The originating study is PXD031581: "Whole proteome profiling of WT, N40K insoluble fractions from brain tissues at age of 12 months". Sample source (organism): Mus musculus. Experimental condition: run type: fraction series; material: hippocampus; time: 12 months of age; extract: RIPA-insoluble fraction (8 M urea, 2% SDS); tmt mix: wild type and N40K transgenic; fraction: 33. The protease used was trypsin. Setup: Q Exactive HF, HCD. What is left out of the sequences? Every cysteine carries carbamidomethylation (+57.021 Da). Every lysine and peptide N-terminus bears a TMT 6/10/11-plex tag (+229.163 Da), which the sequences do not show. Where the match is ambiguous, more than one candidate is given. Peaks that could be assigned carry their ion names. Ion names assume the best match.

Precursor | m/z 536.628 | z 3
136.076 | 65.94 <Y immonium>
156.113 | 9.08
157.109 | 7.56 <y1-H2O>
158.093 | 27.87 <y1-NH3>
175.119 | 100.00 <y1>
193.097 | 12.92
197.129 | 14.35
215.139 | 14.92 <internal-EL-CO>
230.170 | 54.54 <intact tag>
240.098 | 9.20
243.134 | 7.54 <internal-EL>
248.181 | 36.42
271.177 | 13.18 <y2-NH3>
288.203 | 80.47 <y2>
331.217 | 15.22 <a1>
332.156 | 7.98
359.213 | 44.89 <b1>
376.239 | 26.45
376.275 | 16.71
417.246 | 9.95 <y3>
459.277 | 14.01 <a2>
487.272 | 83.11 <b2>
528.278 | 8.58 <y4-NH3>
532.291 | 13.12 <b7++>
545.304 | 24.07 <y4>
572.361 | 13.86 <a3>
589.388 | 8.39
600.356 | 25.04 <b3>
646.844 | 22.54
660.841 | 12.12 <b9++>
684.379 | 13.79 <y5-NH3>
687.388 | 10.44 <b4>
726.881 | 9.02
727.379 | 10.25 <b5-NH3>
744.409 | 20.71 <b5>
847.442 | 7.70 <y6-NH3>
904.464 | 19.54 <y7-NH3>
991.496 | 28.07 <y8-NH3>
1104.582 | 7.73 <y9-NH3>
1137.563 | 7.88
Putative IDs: {"EQLSGYRQELR": "99%"}
Chemical formula: C66[13C]4H115N20[15N]O22
Backbone bonds with an ion: 9 of 10
Species: Mus musculus
Precursor neutral mass: 1606.862 Da